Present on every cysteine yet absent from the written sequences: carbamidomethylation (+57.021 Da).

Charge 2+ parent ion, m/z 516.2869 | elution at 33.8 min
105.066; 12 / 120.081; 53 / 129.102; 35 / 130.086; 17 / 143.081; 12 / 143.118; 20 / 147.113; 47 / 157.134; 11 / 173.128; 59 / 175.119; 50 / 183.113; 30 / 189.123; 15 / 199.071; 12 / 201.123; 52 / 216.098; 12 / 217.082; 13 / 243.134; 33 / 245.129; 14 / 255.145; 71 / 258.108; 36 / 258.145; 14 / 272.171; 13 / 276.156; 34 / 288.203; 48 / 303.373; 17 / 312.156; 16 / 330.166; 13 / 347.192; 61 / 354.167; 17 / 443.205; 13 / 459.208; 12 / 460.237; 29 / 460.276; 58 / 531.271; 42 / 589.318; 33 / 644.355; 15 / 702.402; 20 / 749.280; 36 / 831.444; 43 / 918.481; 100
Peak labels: 129.10 -> y1-H2O | 130.09 -> y1-NH3 | 147.11 -> y1 | 173.13 -> a2 | 183.11 -> b2-H2O | 199.07 -> int SE-H2O | 201.12 -> b2 | 217.08 -> int SE | 243.13 -> int EL | 258.15 -> y2-H2O | 276.16 -> y2 | 312.16 -> b3-H2O | 330.17 -> b3 | 347.19 -> y3 | 459.21 -> int SELE | 460.28 -> y4 | 589.32 -> y5 | 702.40 -> y6 | 831.44 -> y7 | 918.48 -> y8
Rank 1: LSELELAEK (0.99)
Calculated mass: 1030.5546 Da | Precursor mass error: +4.5 ppm | Intensity explained: 57% | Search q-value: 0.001 | Precursor neutral mass: 1030.559 Da | Residues whose order the peaks leave open: none

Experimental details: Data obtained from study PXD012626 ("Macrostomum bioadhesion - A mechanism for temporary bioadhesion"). Organism(s): Macrostomum lignano. Recorded for this sample: strain: DV1; material: tail tissue; extract: deglycosylated. The digesting enzyme was trypsin. These are HCD spectra acquired on Q Exactive.